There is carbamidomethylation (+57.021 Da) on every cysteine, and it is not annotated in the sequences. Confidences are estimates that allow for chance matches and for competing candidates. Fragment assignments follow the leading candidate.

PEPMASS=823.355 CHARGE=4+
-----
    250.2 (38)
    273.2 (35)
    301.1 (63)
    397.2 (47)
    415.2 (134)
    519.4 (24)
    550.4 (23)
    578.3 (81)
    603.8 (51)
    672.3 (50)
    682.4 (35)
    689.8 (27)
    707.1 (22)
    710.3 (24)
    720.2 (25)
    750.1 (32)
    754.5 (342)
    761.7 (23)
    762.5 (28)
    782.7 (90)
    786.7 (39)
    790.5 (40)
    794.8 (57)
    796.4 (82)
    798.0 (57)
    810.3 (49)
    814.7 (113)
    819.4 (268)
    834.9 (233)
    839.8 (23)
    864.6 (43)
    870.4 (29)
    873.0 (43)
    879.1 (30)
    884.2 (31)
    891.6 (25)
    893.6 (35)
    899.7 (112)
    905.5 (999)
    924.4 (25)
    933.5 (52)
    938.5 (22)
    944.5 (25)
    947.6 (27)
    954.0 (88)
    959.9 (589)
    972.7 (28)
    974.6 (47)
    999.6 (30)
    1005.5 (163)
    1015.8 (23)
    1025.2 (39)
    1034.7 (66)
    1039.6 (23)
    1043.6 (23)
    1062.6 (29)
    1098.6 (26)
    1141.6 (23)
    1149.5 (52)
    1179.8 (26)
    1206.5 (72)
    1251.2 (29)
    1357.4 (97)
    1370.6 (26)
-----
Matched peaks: 519.4 y5; 682.4 y6 +Y; 796.4 y7 +N; 933.5 y8 +H; 672.3 y12^2+; 782.7 y14^2+ +GY; 839.8 y15^2+ +D; 1251.2 y22^2+; 1357.4 y24^2+ +PD; 905.5 y24^3+; 959.9 y25^3+ +Y; 1005.5 y26^3+ +H; 415.2 b3 +NYH; 578.3 b4 +Y; 974.6 b16^2+; 397.2 b3-18; 250.2 a2; 819.4 a7
Sequences that fit:
1) NYHYPDGYGRPYEDGYHGSEHNYGSLSR [0.99]
Molecular formula: C145H192N42O48; Calculated monoisotopic mass: 3289.3874 Da; Explained intensity: 55%; Bond coverage: 11 of 27; Precursor neutral mass: 3289.391 Da

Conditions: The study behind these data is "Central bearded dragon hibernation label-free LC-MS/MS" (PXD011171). organism=Pogona vitticeps. Tissue homogenized in RIPA buffer with protease inhibitors, trypsin digestion, nanoLC C18 60 min gradient, Orbitrap Fusion Lumos positive DDA, HCD with ion-trap MS2, label-free quantification, Mascot search. Peptides were produced with trypsin as the protease. The instrument was Orbitrap Fusion Lumos. Expect fragment mass errors of up to 0.5 m/z.